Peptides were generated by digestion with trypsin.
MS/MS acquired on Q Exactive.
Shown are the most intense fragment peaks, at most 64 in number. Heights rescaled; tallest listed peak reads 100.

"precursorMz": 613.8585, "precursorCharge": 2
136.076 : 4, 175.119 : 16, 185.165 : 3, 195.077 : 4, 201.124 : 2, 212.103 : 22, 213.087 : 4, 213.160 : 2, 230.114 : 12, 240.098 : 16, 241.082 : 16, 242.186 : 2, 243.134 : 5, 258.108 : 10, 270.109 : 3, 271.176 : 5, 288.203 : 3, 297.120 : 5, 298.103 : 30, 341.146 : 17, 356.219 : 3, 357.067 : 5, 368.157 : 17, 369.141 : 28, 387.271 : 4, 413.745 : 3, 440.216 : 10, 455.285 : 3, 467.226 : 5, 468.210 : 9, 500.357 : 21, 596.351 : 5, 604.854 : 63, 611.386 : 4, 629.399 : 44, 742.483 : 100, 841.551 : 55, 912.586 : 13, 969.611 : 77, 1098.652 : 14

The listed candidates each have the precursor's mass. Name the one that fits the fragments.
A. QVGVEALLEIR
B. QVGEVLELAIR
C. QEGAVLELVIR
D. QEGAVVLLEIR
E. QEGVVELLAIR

C
Matched b and y fragment ions: 3 for A, 3 for B, 11 for C, 8 for D and 6 for E.

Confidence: very high
Identified fragments: 742.483 is y6; 969.611 is y9; 604.854 is precursor-H2O^2+; 841.551 is y7; 629.399 is y5; 298.103 is b3-NH3; 369.141 is b4-NH3; 500.357 is y4; 368.157 is b4-H2O; 175.119 is y1; 241.082 is b2-NH3; 240.098 is b2-H2O; 1098.652 is y10; 912.586 is y8; 230.114 is a2; 258.108 is b2; 468.210 is b5-NH3; 271.176 is y2-NH3; 243.134 is int. LE; 467.226 is b5-H2O; 297.120 is b3-H2O; 387.271 is y3; 611.386 is y5-H2O; 455.285 is int. VLEL; 288.203 is y2; 185.165 is int. VL-CO; 356.219 is int. LEL; 213.160 is int. VL